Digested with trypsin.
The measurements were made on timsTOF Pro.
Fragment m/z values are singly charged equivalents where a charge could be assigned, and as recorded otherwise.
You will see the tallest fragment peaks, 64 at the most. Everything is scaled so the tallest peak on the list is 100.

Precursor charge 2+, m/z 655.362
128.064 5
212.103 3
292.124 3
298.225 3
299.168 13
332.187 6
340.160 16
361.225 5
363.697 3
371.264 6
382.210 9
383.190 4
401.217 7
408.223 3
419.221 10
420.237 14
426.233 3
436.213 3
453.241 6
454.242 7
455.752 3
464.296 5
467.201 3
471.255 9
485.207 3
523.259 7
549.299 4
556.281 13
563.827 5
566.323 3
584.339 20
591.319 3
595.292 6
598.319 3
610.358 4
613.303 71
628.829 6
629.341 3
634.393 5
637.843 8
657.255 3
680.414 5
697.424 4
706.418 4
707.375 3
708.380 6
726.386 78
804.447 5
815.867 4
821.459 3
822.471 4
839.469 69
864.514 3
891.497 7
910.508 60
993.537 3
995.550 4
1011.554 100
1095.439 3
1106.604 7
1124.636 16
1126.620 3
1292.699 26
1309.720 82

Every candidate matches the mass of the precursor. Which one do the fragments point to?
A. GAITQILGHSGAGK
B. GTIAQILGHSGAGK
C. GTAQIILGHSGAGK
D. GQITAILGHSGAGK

Answer: D
Ion matches (b and y): 13 for A, 13 for B, 13 for C and 18 for D.

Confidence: very high, 98%
Peak labels: b3 = 299.168 | y4 = 332.187 | y8^2 = 363.697 | b4-18 = 382.210 | b4-17 = 383.190 | y5-18 = 401.217 | y5 = 419.221 | y9^2 = 420.237 | b5-18 = 453.241 | y10^2 = 455.752 | b5 = 471.255 | y6 = 556.281 | b6-18 = 566.323 | b6 = 584.339 | y7-18 = 595.292 | y7 = 613.303 | b7 = 697.424 | y8-18 = 708.380 | y8 = 726.386 | y9-18 = 821.459 | y9 = 839.469 | b9 = 891.497 | y10 = 910.508 | y11-18 = 993.537 | y11 = 1011.554 | b12 = 1106.604 | y12 = 1124.636 | precursor = 1309.720